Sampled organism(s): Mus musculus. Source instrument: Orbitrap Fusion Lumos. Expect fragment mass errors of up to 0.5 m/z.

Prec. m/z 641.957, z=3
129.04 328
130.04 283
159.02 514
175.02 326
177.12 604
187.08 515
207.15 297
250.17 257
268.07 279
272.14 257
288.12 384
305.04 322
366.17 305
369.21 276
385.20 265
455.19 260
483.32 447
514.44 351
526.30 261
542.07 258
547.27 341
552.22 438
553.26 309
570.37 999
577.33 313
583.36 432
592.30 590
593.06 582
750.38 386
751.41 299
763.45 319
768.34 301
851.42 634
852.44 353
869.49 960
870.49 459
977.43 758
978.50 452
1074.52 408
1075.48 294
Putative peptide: no confident match
Neutral mass: 1922.849 Da